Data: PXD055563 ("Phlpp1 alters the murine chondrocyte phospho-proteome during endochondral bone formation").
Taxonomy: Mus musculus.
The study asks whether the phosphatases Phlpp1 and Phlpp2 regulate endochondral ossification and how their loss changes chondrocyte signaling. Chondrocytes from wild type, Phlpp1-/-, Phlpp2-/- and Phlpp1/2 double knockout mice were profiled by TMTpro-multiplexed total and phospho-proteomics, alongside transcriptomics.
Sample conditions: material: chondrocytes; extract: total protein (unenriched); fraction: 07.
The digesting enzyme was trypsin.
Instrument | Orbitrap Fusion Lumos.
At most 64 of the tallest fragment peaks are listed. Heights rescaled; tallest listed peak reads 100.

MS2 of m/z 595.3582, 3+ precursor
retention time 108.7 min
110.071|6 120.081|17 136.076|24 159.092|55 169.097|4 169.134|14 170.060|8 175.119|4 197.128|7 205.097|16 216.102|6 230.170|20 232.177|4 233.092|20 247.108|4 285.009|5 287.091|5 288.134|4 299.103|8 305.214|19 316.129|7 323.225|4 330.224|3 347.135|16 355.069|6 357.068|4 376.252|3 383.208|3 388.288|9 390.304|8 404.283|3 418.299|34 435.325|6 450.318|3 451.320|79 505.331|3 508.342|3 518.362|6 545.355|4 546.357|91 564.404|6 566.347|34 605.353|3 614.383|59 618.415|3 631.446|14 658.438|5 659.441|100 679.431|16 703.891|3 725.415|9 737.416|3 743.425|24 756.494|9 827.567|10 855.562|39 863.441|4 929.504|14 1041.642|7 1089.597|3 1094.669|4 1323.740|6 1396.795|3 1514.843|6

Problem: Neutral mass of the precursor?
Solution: Using (m/z − 1.00728) × 3, the mass is 1783.053 Da.

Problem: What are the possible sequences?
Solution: (+304.21)-LQLPVWEYK(+304.21) (very high)

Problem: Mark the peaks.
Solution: imm. Y = 136.076 | imm. W = 159.092 | int PV-CO = 169.134 | int PV = 197.128 | int WE-CO = 288.134 | cleaved tag = 305.214 | int WE = 316.129 | int PVW = 383.208 | a_1 = 390.304 | b_1 = 418.299 | y_1 = 451.320 | a_2 = 518.362 | b_2 = 546.357 | y_2 = 614.383 | a_3 = 631.446 | b_3 = 659.441 | y_3-H2O = 725.415 | y_3 = 743.425 | b_4 = 756.494 | a_5 = 827.567 | b_5 = 855.562 | y_4 = 929.504 | b_6 = 1041.642